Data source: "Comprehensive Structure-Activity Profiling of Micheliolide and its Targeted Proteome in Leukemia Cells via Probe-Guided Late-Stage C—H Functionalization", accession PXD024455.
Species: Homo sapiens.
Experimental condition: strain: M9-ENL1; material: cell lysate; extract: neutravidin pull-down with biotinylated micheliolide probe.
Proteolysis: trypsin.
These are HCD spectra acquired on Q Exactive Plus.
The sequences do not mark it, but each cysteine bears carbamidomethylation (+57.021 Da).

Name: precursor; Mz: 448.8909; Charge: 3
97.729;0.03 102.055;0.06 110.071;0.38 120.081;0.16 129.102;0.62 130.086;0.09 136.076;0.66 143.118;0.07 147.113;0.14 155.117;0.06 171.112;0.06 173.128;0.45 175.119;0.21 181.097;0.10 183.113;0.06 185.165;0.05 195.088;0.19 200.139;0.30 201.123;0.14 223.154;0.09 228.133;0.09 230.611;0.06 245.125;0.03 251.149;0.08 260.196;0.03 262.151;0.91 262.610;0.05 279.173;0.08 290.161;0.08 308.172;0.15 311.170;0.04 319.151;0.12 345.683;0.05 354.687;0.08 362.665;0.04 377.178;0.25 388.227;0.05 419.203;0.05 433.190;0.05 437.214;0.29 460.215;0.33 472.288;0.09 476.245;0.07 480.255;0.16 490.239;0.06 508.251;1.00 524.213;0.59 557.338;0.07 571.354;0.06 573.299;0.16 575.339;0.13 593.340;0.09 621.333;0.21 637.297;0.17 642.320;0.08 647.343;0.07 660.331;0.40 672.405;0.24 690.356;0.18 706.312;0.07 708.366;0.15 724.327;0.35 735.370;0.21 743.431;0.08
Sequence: HGLEAISIM[Oxidation]DSR (0.99)
Molecular formula: C55H93N17O20S | Calculated mass: 1343.6503 Da | Precursor mass error: +0.4 ppm | Matched intensity: 67% | Protein: Valine--tRNA ligase (VARS1, P26640) | Position in protein: 607-618 | Residues whose order the peaks leave open: H1-G2
Matched peaks: 102.055 (immonium E), 110.071 (immonium H), 143.118 (int GL-CO), 171.112 (int GL), 173.128 (int IS-CO), 175.119 (y1), 183.113 (int IS-H2O), 195.088 (b2), 201.123 (int IS), 230.611 (y4-CH4SO 2+), 245.125 (y2-NH3), 262.151 (y2), 262.610 (y4 2+), 290.161 (b3-H2O), 308.172 (b3), 311.170 (b6 2+), 319.151 (y5 2+), 345.683 (b7-H2O 2+), 354.687 (b7 2+), 362.665 (y6 2+), 377.178 (y3), 437.214 (b4), 460.215 (y4-CH4SO), 480.255 (a5), 490.239 (b5-H2O), 508.251 (b5), 524.213 (y4), 573.299 (y5-CH4SO), 593.340 (a6), 621.333 (b6), 637.297 (y5), 660.331 (y6-CH4SO), 690.356 (b7-H2O), 706.312 (y6-H2O), 708.366 (b7), 724.327 (y6)